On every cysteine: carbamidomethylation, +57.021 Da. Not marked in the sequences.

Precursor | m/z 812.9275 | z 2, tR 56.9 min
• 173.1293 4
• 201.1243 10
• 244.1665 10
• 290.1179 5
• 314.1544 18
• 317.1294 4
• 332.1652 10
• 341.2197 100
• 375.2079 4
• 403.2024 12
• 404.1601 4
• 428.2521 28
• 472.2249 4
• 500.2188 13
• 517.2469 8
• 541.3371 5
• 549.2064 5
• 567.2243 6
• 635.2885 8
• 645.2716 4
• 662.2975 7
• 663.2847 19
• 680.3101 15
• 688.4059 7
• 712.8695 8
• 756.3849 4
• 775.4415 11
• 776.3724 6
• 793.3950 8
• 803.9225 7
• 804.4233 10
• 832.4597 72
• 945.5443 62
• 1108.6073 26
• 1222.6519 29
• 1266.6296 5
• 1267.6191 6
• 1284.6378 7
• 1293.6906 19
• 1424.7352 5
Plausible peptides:
  ISMANYLGSFLSPPK | 99%
Modifications: none; Elemental formula: C75H117N17O21S; Monoisotopic mass: 1623.8331 Da; Precursor mass error: +4.5 ppm; Matched intensity: 95%; Taxon: Homo sapiens; Observed mass: 1623.840 Da
What each peak is:
- a(2), 173.13
- b(2), 201.12
- y(2), 244.17
- internal SMA, 290.12
- b(3)-H2O, 314.15
- internal MAN, 317.13
- b(3), 332.17
- y(3), 341.22
- a(4), 375.21
- b(4), 403.20
- internal SMAN, 404.16
- y(4), 428.25
- b(5)-NH3, 500.22
- b(5), 517.25
- y(5), 541.34
- b(6)-H2O, 662.30
- b(6)-NH3, 663.28
- b(6), 680.31
- y(6), 688.41
- y(13)^2, 712.87
- y(14)^2, 756.38
- y(7), 775.44
- b(7)-NH3, 776.37
- b(7), 793.40
- prec-H2O^2, 803.92
- prec-H2O^2 M+1, 804.42
- y(8), 832.46
- y(9), 945.54
- y(10), 1108.61
- y(11), 1222.65
- b(12)-H2O, 1266.63
- b(12)-NH3, 1267.62
- b(12), 1284.64
- y(12), 1293.69
- y(13), 1424.74

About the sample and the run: Sample origin: Homo sapiens. Peptides were fragmented with HCD.